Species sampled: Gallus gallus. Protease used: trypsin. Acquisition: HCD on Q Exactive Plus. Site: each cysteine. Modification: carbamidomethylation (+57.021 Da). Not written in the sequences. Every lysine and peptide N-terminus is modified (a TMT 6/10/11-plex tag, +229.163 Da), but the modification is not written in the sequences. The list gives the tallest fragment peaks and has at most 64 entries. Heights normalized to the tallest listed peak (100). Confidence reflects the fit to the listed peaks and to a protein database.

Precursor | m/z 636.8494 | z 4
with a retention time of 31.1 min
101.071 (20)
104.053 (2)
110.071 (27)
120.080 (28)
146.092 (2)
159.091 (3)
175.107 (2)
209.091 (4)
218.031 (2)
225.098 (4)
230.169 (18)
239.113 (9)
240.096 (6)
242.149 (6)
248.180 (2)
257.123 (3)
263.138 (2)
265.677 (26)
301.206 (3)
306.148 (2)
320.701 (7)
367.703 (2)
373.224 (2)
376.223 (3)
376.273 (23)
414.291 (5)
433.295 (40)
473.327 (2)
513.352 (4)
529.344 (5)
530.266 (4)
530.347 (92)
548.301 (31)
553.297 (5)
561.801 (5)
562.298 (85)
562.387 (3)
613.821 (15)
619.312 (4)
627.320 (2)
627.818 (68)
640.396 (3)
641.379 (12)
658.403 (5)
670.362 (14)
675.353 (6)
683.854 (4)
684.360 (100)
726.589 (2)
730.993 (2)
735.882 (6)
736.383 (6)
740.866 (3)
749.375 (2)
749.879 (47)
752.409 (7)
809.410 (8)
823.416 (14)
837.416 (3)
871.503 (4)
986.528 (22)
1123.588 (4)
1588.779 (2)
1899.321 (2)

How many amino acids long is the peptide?
Residue count: 18.

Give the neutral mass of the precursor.
Multiplying (m/z − 1.00728) by 4 gives a neutral mass of 2543.368 Da.

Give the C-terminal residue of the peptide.
It is lysine (K).

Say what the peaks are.
684.360	b10^2
530.347	y3
562.298	b8^2
627.818	b9^2
749.879	b11^2
433.295	y2
120.080	imm. F
110.071	imm. H
265.677	y3^2
376.273	y1
986.528	b7
101.071	imm. Q
230.169	intact tag
823.416	b12^2
641.379	y4-NH3
675.353	b10-H2O^2
242.149	internal LQ
658.403	y4
553.297	b8-H2O^2
414.291	b2
871.503	b6
513.352	b3
1123.588	b8
301.206	b1
257.123	internal QQ
640.396	y4-H2O
104.053	imm. M

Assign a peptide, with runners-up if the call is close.
#1 ALVQTEDHMLMFLQQPGK (99%)

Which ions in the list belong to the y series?
y1, y2, y3 and y4.

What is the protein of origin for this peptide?
ER membrane protein complex subunit 1 (EMC1, Q5ZL00), residues 413 to 430.

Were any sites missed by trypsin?
No, none.

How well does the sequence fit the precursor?
Against the calculated m/z of 636.8484, the error is +1.5 ppm.